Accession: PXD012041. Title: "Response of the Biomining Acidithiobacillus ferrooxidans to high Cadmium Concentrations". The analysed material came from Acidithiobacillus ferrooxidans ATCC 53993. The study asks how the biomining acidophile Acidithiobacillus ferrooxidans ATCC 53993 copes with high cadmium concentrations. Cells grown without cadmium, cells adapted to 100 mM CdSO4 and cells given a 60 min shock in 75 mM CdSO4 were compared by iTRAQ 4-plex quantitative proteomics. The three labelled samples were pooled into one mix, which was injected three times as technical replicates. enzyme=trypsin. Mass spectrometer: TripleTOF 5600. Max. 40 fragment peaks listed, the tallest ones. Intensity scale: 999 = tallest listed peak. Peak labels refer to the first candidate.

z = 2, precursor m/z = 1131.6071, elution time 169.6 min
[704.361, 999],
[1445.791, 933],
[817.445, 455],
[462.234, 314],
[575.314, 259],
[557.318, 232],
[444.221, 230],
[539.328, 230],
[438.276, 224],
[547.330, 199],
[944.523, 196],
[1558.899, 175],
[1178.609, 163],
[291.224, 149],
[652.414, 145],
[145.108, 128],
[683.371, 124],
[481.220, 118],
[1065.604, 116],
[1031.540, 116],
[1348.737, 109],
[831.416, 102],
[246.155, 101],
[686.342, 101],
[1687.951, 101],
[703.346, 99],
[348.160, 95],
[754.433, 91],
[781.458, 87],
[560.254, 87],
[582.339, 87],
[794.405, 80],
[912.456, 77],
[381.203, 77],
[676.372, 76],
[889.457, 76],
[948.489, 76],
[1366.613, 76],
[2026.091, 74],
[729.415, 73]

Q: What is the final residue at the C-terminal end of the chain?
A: K, that is, lysine.

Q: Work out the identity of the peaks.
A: {"145.108": "whole tag", "246.155": "a1", "438.276": "y2", "444.221": "b3-18", "462.234": "b3", "539.328": "y3", "575.314": "b4", "652.414": "y4", "686.342": "b5-18", "704.361": "b5", "781.458": "y5", "817.445": "b6", "944.523": "y6", "1031.540": "y7", "1178.609": "y8", "1348.737": "y10", "1445.791": "y11"}

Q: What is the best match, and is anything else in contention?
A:
#1 [+144.1021]-ETSIELPGIFSYEITFK[+144.1021] 0.99

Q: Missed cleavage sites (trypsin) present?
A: The peptide contains none.

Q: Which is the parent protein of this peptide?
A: Uncharacterized protein (DN052_09045, A0A2W1K234), residues 58 to 74.